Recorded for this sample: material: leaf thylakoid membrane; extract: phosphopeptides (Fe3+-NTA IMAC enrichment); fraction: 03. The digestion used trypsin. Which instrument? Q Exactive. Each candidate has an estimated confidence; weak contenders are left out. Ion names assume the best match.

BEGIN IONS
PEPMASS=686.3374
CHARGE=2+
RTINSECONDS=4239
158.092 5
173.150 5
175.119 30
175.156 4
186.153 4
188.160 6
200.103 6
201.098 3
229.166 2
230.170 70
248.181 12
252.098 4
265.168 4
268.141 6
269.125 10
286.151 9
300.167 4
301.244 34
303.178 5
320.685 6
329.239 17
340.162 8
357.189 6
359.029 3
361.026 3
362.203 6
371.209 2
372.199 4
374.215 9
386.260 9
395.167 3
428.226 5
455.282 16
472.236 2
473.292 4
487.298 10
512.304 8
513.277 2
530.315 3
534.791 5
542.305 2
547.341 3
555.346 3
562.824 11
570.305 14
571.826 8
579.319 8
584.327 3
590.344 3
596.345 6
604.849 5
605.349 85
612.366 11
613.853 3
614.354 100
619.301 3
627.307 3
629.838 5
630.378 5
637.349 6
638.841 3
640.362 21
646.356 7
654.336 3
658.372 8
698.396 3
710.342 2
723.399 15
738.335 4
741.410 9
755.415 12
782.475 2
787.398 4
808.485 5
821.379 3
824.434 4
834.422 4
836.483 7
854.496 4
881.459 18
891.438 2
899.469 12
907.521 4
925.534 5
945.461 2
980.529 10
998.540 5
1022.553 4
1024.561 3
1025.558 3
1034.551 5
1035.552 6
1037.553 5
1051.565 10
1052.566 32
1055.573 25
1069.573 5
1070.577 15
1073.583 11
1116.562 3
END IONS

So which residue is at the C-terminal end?
Arginine (R)

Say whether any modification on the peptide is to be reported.
Yes, it bears a TMT 6/10/11-plex tag on the N-terminus, phosphorylation on S3 and oxidation on M6.

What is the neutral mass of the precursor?
Neutral mass = 2 × (m/z − 1.00728) = 1370.660 Da.

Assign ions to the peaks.
175.119 [y1 +R], 303.178 [y2 +Q], 374.215 [y3 +A], 487.298 [y4 +L], 329.239 [b1 +[+229.1629]-V], 386.260 [b2 +G], 738.335 [b5 +S[+79.9663]GQ], 158.092 [y1-NH3], 286.151 [y2-NH3], 357.189 [y3-NH3], 698.396 [y6-CH4SO], 755.415 [y7-CH4SO], 945.461 [y9-H3PO4], 455.282 [b3-H3PO4], 512.304 [b4-H3PO4], 640.362 [b5-H3PO4], 787.398 [b6-H3PO4], 821.379 [b6-CH4SO], 301.244 [a1], 710.342 [a5], 637.349 [precursor-H3PO4 2+], 654.336 [precursor-CH4SO 2+], 230.170 [intact tag]

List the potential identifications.
[+229.1629]-VGS[+79.9663]GQM[+15.9949]LAQR, 0.99

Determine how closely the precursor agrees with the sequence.
The theoretical value, m/z 686.3363, yields a relative error of +1.6 ppm.

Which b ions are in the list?
b1, b2 and b5.